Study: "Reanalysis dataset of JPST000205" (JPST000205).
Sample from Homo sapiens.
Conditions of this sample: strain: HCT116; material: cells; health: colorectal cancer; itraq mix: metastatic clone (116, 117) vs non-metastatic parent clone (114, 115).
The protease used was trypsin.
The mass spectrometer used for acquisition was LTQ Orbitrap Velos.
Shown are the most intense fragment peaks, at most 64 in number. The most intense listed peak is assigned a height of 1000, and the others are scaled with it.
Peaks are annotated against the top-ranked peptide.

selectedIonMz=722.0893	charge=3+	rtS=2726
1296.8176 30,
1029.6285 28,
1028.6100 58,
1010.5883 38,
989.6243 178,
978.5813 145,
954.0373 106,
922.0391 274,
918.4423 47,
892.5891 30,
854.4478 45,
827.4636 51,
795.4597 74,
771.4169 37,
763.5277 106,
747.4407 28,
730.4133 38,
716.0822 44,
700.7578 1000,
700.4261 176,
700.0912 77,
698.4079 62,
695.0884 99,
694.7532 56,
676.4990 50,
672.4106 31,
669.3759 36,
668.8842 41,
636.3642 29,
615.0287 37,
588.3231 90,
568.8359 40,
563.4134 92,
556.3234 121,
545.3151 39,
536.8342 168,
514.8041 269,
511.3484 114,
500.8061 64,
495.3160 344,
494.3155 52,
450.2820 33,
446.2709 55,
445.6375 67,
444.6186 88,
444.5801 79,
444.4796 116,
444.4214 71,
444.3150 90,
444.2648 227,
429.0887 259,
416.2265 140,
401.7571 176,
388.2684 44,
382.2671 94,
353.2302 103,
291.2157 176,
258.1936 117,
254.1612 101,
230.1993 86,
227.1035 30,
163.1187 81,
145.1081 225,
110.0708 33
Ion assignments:
- precursor-CH4SO+++, 700.76
- y6++, 495.32
- y14-CH4SO++, 922.04
- b8++, 514.80
- cleaved tag, 145.11
- y6, 989.62
- b6++, 401.76
- y1, 291.22
- y7-CH4SO++, 536.83
- b1, 258.19
- b3, 511.35
- y14++, 954.04
- y4, 763.53
- b5++, 353.23
- y4++, 382.27
- y2, 563.41
- b9++, 588.32
- a1, 230.20
- y12-CH4SO++, 795.46
- y10-CH4SO++, 698.41
- b8, 1028.61
- b3-NH3, 494.32
- y12++, 827.46
- y3, 676.50
- precursor-H2O+++, 716.08
- y7++, 568.84
- int. PRPPP, 545.32
- b8-H2O, 1010.59
- y10++, 730.41
- b7++, 450.28
- y14+++, 636.36
- b8 isotope, 1029.63
Top candidate: (+144.10)-LPRPPPPEM(+15.99)PESLK(+144.10)K(+144.10) - high, 99%
Modified residues: an iTRAQ 4-plex tag on the N-terminus, oxidation on M9, an iTRAQ 4-plex tag on K14 and an iTRAQ 4-plex tag on K15
Calculated mass: 2163.2451 Da
Mass error: +0.4 ppm
Intensity explained: 63%
Organism: Homo sapiens
Neutral mass: 2163.246 Da
Order not fixed by the main ion series: P2-R3, P10-E11